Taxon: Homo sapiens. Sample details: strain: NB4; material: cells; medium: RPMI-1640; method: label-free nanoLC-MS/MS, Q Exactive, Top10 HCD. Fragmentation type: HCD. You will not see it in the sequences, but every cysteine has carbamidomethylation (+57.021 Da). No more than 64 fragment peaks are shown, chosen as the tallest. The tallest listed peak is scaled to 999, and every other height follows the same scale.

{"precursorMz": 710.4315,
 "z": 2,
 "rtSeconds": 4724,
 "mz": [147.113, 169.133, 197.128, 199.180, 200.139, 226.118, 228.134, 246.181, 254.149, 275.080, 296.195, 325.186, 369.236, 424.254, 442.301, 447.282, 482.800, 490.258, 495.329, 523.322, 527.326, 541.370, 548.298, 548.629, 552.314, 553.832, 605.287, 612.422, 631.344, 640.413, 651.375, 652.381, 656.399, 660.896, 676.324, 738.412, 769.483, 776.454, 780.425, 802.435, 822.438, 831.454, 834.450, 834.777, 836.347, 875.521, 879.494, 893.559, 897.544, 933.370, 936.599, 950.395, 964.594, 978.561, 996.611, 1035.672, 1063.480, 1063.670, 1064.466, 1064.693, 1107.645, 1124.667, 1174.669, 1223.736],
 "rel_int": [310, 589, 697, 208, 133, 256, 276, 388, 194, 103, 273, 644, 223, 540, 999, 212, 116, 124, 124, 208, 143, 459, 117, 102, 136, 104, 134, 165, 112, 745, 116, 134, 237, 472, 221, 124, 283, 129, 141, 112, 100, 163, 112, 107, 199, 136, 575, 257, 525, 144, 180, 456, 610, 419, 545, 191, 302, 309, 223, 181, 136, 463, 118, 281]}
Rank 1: VPVQVQLDVPVVK
Confidence: 99%
Chemical formula: C66H114N16O18; Theoretical neutral mass: 1418.8497 Da; Error: -0.9 ppm; Backbone bonds with an ion: 11 of 12; Neutral mass: 1418.848 Da; Order taken from the database: P10-V11
Fragment assignments:
  442.301 y4
  197.128 b2
  325.186 internal PVQ
  169.133 a2
  879.494 b8
  996.611 y9
  424.254 b4
  897.544 y8
  660.896 y12++
  1124.667 y10
  541.370 y5
  978.561 b9
  246.181 y2
  147.113 y1
  769.483 y7
  1223.736 y11
  228.134 internal VQ
  296.195 b3
  656.399 y6
  523.322 b5
  1107.645 y10-NH3
  552.314 internal PVQVQ
  652.381 y12-NH3++
  200.139 internal VQ-CO
  495.329 a5
  1174.669 b11
  651.375 b6
  553.832 y10-H2O++
Probably co-isolated: RISLGLPVGAVINCADNTGAK [z=3] - y5 490.258, b5 527.326, y6 605.287, b6 640.413, y7 676.324, b9 893.559, y9 950.395, b10 964.594, y10 1063.480